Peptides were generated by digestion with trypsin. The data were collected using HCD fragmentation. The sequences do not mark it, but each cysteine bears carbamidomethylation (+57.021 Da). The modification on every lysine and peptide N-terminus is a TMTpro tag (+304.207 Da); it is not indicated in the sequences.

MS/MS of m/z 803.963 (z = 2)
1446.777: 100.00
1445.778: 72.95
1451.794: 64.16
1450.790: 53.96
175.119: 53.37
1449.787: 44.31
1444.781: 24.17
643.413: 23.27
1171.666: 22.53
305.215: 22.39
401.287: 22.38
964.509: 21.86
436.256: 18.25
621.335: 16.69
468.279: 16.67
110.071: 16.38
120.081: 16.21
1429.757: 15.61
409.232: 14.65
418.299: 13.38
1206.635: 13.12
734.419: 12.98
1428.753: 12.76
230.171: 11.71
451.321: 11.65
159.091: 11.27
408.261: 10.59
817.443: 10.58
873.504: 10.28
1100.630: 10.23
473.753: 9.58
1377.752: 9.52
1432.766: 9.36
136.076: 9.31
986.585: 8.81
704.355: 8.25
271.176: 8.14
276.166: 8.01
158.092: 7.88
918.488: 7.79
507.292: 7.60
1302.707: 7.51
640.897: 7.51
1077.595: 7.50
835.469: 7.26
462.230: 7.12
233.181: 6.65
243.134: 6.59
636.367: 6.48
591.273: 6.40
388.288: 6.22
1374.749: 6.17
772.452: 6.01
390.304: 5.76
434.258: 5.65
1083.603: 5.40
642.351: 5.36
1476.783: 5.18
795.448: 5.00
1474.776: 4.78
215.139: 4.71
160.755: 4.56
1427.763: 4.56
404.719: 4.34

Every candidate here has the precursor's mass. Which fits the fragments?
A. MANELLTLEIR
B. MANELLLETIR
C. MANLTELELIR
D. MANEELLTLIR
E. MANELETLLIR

Select C (MANLTELELIR).

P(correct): 99%
Fragment matches:
  175.119 y1+
  401.287 y3+
  643.413 y5+
  772.452 y6+
  873.504 y7+
  986.585 y8+
  1100.630 y9+
  1171.666 y10+
  436.256 b1+
  507.292 b2+
  621.335 b3+
  734.419 b4+
  835.469 b5+
  964.509 b6+
  1077.595 b7+
  1206.635 b8+
  158.092 y1-NH3+
  271.176 y2-NH3+
  1083.603 y9-NH3+
  408.261 a1+
  795.448 precursor-NH3++
  305.215 cleaved tag